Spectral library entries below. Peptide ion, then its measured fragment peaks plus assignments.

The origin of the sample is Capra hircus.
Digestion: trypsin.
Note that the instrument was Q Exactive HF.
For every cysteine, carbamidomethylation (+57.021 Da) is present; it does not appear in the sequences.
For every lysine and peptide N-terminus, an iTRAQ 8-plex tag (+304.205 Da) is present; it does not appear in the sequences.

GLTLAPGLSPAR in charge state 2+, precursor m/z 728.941
* 110.071 (20)
* 139.087 (13)
* 141.091 (15)
* 145.101 (17)
* 147.109 (16)
* 157.097 (11)
* 159.104 (13)
* 169.097 (11) <internal AP>
* 175.119 (32) <y1>
* 201.182 (41)
* 203.183 (30)
* 205.190 (18)
* 219.193 (24)
* 221.193 (18)
* 305.208 (15)
* 323.218 (17)
* 326.182 (28) <y3-NH3>
* 343.208 (13) <y3>
* 362.230 (49) <b1>
* 392.242 (12)
* 447.317 (20) <a2>
* 451.314 (14)
* 463.278 (26)
* 475.317 (18) <b2>
* 558.350 (12) <b3-H2O>
* 576.358 (21) <b3>
* 647.363 (16)
* 680.369 (19) <y7-NH3>
* 689.441 (15) <b4>
* 697.398 (40) <y7>
* 760.487 (20) <b5>
* 768.437 (19) <y8>
* 829.465 (17)
* 881.517 (12) <y9>
* 982.563 (28) <y10>
* 1095.660 (14) <y11>
* 1152.675 (100)
* 1238.687 (13)
* 1310.765 (19)
* 1314.772 (11)
Match confidence: very strong, 99%

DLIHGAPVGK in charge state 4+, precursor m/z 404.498
* 110.071 (52) <Imm-H>
* 129.102 (3)
* 130.086 (4)
* 141.093 (3)
* 145.100 (4)
* 147.110 (5)
* 153.108 (28)
* 169.133 (4)
* 181.619 (9)
* 195.088 (12) <internal HG>
* 201.181 (12)
* 203.184 (10)
* 204.134 (2)
* 205.191 (5)
* 209.093 (2)
* 219.192 (7)
* 221.194 (6)
* 223.082 (3)
* 223.201 (3)
* 226.160 (4) <y1^2+>
* 248.114 (4)
* 266.125 (6) <internal HGA>
* 294.119 (2)
* 305.208 (4) <intact tag>
* 328.197 (2)
* 378.238 (4)
* 391.736 (3)
* 392.235 (47) <b4^2+>
* 406.747 (3)
* 419.235 (2)
* 420.237 (24) <b1>
* 420.746 (100) <b5^2+>
* 442.267 (14)
* 451.314 (7) <y1>
* 456.265 (42) <b6^2+>
* 508.335 (22) <y2>
* 533.320 (23) <b2>
* 618.410 (6) <a3>
* 645.403 (2)
* 646.404 (41) <b3>
Match confidence: very strong, 99%

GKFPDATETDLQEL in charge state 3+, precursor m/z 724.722
* 101.071 (60) <Imm-Q>
* 102.055 (46) <Imm-E>
* 110.071 (76)
* 132.102 (59) <y1>
* 136.076 (37)
* 139.087 (20)
* 141.104 (20)
* 145.100 (35)
* 147.109 (45)
* 149.117 (23)
* 197.129 (35)
* 201.124 (18)
* 201.182 (77)
* 203.183 (56)
* 205.191 (48)
* 213.088 (21)
* 219.194 (50)
* 221.195 (34)
* 227.408 (22)
* 227.437 (25)
* 241.083 (32)
* 243.134 (82) <y2-H2O>
* 305.208 (34)
* 362.229 (25) <b1>
* 376.245 (26)
* 397.768 (34) <b2^2+>
* 451.314 (31)
* 457.308 (43)
* 457.802 (19)
* 471.305 (77) <b3^2+>
* 507.285 (21)
* 577.346 (100) <b5^2+>
* 612.855 (28) <b6^2+>
* 613.366 (30)
* 615.861 (18)
* 654.374 (22) <b7-H2O^2+>
* 718.910 (18) <b8-H2O^2+>
* 727.908 (28) <b8^2+>
* 835.943 (36) <b10^2+>
* 836.438 (86)
Match confidence: very strong, 99%